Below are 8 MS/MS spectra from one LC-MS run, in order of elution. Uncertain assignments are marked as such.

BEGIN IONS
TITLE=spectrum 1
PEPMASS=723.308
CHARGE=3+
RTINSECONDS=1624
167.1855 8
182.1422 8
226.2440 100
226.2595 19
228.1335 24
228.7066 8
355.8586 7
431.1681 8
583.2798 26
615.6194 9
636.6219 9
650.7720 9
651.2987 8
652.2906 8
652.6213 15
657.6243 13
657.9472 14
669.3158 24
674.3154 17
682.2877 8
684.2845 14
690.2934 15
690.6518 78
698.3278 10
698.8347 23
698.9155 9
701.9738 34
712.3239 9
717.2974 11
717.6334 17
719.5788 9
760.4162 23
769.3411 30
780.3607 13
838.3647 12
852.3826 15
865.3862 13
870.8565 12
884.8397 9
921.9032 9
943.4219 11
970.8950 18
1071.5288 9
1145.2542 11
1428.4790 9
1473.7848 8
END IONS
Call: VQNSHDVYKM[Oxidation]T[Phospho]GETGSYR (0.90)
Calculated monoisotopic mass: 2166.9041 Da
Annotated peaks:
583.2798	y5
712.3239	y6
769.3411	y7
970.8950	y16^2
228.1335	b2
780.3607	b7
943.4219	b8
1071.5288	b9
852.3826	y8-98
921.9032	y16-98^2
651.2987	b11-98^2
690.6518	parent-98^3
701.9738	parent-64^3
717.2974	parent-18^3
717.6334	parent-17^3

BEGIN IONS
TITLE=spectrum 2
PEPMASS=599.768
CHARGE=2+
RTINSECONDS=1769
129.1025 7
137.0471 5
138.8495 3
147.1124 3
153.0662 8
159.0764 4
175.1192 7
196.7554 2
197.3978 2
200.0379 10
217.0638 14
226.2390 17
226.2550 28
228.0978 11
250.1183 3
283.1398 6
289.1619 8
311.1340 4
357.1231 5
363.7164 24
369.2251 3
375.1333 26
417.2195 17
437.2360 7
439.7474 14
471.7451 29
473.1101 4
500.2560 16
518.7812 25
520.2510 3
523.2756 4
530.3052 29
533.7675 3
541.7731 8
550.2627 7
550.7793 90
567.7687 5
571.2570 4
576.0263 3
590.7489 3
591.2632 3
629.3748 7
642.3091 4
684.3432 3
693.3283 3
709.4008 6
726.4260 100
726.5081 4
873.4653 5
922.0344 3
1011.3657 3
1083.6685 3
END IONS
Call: TGS[Phospho]M[Oxidation]PVLQNR (0.99)
Calculated monoisotopic mass: 1197.5213 Da
Annotated peaks:
175.1192	y1
289.1619	y2
417.2195	y3
530.3052	y4
629.3748	y5
726.4260	y6
363.7164	y6^2
873.4653	y7
437.2360	y7^2
159.0764	b2
473.1101	b4
709.4008	y6-17
471.7451	y8-98^2
500.2560	y9-98^2
228.0978	b3-98
375.1333	b4-98
571.2570	b6-98
684.3432	b7-98
550.7793	parent-98^2
567.7687	parent-64^2

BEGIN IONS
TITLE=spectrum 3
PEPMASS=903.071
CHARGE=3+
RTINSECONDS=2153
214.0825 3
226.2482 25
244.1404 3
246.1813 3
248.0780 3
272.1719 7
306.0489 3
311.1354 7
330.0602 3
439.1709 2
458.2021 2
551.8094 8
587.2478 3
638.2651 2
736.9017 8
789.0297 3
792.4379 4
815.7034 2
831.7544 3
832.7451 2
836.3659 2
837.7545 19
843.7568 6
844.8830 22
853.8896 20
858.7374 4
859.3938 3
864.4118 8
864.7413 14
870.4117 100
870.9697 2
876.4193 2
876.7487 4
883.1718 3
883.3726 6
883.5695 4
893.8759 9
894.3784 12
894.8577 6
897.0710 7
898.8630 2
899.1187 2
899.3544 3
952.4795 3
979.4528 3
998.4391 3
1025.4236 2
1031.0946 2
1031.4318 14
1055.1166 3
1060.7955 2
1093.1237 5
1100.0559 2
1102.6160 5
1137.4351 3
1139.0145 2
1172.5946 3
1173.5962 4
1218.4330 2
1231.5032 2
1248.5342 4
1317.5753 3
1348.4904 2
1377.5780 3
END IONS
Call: SRS[Phospho]NLSNNS[Phospho]DIQEPGRPPAGHSVK (0.40) or SRS[Phospho]NLS[Phospho]NNSDIQEPGRPPAGHSVK (0.35) or S[Phospho]RSNLSNNS[Phospho]DIQEPGRPPAGHSVK (0.05) or S[Phospho]RSNLS[Phospho]NNSDIQEPGRPPAGHSVK (0.05)
Annotated peaks (best match):
246.1813	y2
792.4379	y8
1102.6160	y11
551.8094	y11^2
736.9017	y14^2
244.1404	b2
638.2651	b5
1348.4904	b11
1100.0559	y21-98^2
1137.4351	b10-98
1139.0145	b21-98^2
870.4117	parent-98^3
897.0710	parent-18^3

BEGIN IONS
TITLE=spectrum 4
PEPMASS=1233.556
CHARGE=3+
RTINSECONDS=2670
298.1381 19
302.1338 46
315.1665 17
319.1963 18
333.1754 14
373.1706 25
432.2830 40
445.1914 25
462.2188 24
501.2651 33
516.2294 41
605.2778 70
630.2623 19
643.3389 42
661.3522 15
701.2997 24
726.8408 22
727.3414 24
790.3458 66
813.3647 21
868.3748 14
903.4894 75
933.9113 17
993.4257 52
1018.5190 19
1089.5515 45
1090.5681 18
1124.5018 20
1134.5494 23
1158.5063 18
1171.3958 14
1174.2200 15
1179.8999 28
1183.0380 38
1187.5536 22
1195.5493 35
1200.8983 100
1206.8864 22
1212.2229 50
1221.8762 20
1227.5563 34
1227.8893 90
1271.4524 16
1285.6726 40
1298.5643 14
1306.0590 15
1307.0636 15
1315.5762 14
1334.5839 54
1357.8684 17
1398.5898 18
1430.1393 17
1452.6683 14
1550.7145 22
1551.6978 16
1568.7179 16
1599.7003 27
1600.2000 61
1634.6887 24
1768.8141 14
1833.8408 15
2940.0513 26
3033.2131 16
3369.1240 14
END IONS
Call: VSEGKPNEASTSM[Oxidation]PTSNVNQGDS[Phospho]PVADGGKNDLATK (0.90)
Calculated monoisotopic mass: 3697.6415 Da
Annotated peaks:
319.1963	y3
432.2830	y4
661.3522	y6
903.4894	y9
1018.5190	y10
1089.5515	y11
1285.6726	y13
643.3389	y13^2
1452.6683	y14
726.8408	y14^2
933.9113	y18^2
1183.0380	y23^2
1599.7003	y31^2
373.1706	b4
501.2651	b5
1187.5536	b12
1334.5839	b13
1398.5898	b27^2
868.3748	y17-17^2
1550.7145	y31-98^2
298.1381	b3-18
1158.5063	b23-98^2
1200.8983	parent-98^3
1212.2229	parent-64^3
1227.5563	parent-18^3
1227.8893	parent-17^3
315.1665	int EGK
727.3414	y14^2 iso1
1600.2000	y31^2 iso1

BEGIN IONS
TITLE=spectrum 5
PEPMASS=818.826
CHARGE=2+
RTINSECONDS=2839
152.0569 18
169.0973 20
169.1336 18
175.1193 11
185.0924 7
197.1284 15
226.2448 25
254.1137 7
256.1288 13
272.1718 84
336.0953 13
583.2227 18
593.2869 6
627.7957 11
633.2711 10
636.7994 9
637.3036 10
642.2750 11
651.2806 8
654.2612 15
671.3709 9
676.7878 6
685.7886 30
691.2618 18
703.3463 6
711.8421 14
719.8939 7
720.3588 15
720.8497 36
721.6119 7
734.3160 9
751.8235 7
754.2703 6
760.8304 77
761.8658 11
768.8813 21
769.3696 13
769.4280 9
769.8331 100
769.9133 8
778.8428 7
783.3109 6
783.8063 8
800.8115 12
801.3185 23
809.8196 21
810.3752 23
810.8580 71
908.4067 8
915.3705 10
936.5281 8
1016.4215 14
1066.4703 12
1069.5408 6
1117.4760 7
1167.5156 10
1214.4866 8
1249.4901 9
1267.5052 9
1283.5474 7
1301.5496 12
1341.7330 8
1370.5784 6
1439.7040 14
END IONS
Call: APSPS[Phospho]TTNFAGSS[Phospho]PR (0.70) or APS[Phospho]PSTTNFAGSS[Phospho]PR (0.20)
Annotated peaks (best match):
175.1193	y1
272.1718	y2
583.2227	y5
654.2612	y6
915.3705	y8
1016.4215	y9
1117.4760	y10
691.2618	y12^2
783.3109	y14^2
169.0973	b2
256.1288	b3
703.3463	y7-98
1283.5474	y12-98
642.2750	y12-98^2
1370.5784	y13-98
685.7886	y13-98^2
734.3160	y14-98^2
1267.5052	b13-98
769.8331	parent-98^2
809.8196	parent-18^2
185.0924	int PS
783.8063	y14^2 iso1

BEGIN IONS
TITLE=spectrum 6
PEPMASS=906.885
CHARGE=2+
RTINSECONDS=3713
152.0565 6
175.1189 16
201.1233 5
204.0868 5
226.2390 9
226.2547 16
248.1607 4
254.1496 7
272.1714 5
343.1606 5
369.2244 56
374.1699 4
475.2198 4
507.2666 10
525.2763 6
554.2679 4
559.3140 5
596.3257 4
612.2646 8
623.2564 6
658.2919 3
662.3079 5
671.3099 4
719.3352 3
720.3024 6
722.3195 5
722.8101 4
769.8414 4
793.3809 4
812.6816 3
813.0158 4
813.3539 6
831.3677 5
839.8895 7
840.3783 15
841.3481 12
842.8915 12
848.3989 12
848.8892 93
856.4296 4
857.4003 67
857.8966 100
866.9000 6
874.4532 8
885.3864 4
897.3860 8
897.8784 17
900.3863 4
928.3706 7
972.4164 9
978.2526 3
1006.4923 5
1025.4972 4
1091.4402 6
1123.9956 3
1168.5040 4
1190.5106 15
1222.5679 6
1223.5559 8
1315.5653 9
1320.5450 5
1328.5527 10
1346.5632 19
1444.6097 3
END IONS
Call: [Gln->pyro-Glu]-QYVTDNHSYVSS[Phospho]PPR (0.95)
Calculated monoisotopic mass: 1811.7516 Da
Annotated peaks:
175.1189	y1
272.1714	y2
369.2244	y3
623.2564	y5
722.3195	y6
885.3864	y7
972.4164	y8
612.2646	y10^2
720.3024	y12^2
769.8414	y13^2
374.1699	b3
475.2198	b4
841.3481	b7
928.3706	b8
1091.4402	b9
1190.5106	b10
525.2763	y5-98
874.4532	y8-98
1320.5450	y11-18
671.3099	y12-98^2
1346.5632	b12-98
813.3539	a7
900.3863	a8
857.8966	parent-98^2
897.8784	parent-18^2
201.1233	int VT

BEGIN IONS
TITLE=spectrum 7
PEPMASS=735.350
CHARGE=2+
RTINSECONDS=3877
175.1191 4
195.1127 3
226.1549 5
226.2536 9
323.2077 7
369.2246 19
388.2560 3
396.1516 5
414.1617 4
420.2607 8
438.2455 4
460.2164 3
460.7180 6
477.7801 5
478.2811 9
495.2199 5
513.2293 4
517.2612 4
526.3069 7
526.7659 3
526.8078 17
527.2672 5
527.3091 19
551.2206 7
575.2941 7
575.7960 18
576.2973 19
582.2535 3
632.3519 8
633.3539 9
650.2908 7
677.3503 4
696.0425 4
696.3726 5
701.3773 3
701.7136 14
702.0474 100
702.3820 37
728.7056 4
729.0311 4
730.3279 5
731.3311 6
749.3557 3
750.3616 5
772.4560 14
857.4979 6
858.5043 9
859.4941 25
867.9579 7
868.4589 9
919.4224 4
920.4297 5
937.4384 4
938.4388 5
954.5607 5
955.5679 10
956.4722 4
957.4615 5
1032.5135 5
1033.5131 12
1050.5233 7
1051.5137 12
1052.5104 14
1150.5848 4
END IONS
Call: ESQS[Phospho]VSPSSILQK (0.85) or ES[Phospho]QSVSPSSILQK (0.05)
Calculated monoisotopic mass: 1468.6811 Da
Annotated peaks (best match):
388.2560	y3
772.4560	y7
859.4941	y8
414.1617	b4-98
513.2293	b5-98

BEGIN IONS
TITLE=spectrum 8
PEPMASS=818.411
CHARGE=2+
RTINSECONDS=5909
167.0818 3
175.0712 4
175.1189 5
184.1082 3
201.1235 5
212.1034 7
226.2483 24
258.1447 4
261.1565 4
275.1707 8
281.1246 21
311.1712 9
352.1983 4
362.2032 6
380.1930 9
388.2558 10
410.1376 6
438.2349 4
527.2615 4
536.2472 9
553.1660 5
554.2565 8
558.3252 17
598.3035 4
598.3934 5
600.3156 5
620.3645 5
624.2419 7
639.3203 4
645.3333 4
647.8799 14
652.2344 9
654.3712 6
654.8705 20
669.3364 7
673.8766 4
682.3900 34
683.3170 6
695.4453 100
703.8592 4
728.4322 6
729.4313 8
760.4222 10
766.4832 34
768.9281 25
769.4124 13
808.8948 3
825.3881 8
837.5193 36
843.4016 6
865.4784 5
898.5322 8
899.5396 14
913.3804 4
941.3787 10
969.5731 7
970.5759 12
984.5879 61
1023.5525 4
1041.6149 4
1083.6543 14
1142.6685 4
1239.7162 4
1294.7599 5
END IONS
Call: SSS[Phospho]PNVFAAPPILQK (0.98)
Calculated monoisotopic mass: 1634.8069 Da
Annotated peaks:
275.1707	y2
388.2558	y3
598.3934	y5
695.4453	y6
766.4832	y7
837.5193	y8
984.5879	y9
1083.6543	y10
1294.7599	y12
647.8799	y12^2
175.0712	b2
553.1660	b5
652.2344	b6
941.3787	b9
258.1447	y2-17
682.3900	y13-98^2
554.2565	b6-98
843.4016	b9-98
624.2419	a6
913.3804	a9
184.1082	int PN-28
212.1034	int PN
311.1712	int PNV
600.3156	int PNVFAA

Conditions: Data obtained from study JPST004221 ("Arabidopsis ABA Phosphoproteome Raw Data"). The analysed material came from Arabidopsis thaliana. The study tracks how the Arabidopsis phosphoproteome responds to abscisic acid over time in shoots and roots. Two-week-old wild-type Col-0 seedlings were treated with 50 µM ABA for 0, 15, 30 and 90 min, with three independent biological replicates per condition. Experimental condition: strain: Col-0; genotype: wild type; material: root; treatment: abscisic acid (ABA); dose: 50 µM; time: 0 min; extract: phosphopeptide enrichment (HAMMOC). The proteins were cleaved with trypsin. Peptides were fragmented with HCD and the spectra were recorded on Q Exactive.